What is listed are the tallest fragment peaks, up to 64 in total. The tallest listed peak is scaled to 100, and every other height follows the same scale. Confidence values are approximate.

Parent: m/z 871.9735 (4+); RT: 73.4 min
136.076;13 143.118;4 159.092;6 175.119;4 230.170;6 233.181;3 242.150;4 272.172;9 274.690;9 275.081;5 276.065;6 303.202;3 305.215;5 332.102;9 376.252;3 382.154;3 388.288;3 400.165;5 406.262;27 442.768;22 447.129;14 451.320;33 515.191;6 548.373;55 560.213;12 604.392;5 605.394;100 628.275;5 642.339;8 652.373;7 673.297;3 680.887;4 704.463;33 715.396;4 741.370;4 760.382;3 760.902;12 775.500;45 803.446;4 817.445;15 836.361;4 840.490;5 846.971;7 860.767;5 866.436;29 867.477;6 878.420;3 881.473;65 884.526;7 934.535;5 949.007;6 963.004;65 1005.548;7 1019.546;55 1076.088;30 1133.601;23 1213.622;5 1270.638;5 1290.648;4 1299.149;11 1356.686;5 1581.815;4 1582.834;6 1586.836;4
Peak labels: [(605.394, "y3"), (963.004, "b14(2+)"), (881.473, "b13(2+)"), (548.373, "y2"), (1019.546, "b15(2+)"), (775.500, "y5"), (451.320, "y1"), (704.463, "y4"), (1076.088, "b16(2+)"), (406.262, "b1"), (1133.601, "b17(2+)"), (442.768, "b5(2+)"), (817.445, "b12(2+)"), (447.129, "internal DC(cam)NG"), (136.076, "imm Y"), (760.902, "b11(2+)"), (1299.149, "b20(2+)"), (274.690, "y2(2+)"), (332.102, "internal C(cam)NG"), (884.526, "b5"), (652.373, "b9(2+)"), (867.477, "precursor-H2O(4+)"), (276.065, "internal DC(cam)"), (1213.622, "b18(2+)"), (1270.638, "b19(2+)"), (275.081, "internal C(cam)N"), (305.215, "whole tag"), (715.396, "y11-H2O(2+)"), (680.887, "b10(2+)"), (242.150, "internal LQ"), (303.202, "y3(2+)")]
Match: (tmtpro)-TPPQRPPPQGC(cam)LQYILDC(cam)NGIAVGPK(tmtpro)
Reliability: 99%
Alternative assignments: none found
Share of listed intensity explained: 78%
From protein: Isoform IIb of Synapsin-2 (Syn2, Q64332-2)
Taxon: Mus musculus
Neutral mass: 3483.865 Da
Order not fixed by the main ion series: P2-R5, P6-Q9

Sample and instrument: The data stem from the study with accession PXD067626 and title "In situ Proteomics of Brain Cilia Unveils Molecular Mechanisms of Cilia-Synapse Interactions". This sample is of Mus musculus origin. Recorded for this sample: extract: streptavidin-enriched biotinylated proteins; fraction: fraction 10. The proteins were cleaved with trypsin. Fragmentation used: HCD.